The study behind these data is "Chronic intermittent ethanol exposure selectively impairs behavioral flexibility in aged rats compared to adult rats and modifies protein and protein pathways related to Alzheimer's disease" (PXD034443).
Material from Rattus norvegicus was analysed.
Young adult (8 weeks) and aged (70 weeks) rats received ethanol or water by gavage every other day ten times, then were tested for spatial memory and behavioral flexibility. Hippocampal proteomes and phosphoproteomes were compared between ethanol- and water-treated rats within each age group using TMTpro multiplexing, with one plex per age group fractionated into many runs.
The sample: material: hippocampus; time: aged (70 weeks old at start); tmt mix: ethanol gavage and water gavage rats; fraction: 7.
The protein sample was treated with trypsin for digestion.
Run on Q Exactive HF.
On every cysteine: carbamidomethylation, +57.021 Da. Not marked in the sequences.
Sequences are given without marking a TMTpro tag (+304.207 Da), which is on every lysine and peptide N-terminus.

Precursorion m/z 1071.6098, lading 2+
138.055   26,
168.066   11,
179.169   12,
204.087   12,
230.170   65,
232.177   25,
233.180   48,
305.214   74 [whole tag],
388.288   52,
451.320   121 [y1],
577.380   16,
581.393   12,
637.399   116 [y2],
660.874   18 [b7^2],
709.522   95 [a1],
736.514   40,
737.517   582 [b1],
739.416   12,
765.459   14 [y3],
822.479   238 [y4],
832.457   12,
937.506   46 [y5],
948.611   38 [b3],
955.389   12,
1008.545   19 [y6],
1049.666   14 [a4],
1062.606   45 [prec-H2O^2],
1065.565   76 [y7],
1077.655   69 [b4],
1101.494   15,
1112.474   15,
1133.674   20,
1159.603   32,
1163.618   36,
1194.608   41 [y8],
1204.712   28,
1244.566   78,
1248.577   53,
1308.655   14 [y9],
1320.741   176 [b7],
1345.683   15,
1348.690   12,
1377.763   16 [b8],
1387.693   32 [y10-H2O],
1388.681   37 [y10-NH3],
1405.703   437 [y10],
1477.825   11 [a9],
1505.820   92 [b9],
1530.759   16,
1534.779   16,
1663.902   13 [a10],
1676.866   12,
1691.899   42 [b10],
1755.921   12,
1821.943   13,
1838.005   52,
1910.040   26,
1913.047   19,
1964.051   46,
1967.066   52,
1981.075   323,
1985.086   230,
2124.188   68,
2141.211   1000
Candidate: KPNEGADGQWK (99%)
Modifications: only the fixed ones; Formula: C77[13C]21H155N19[15N]6O27; Calculated mass: 2141.2051 Da; Precursor error: -0.0 ppm; Share of listed intensity explained: 49%; Bonds covered: 10 of 10; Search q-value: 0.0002; Organism: Rattus norvegicus; Precursor neutral mass: 2141.205 Da; Stretches of unproven order: none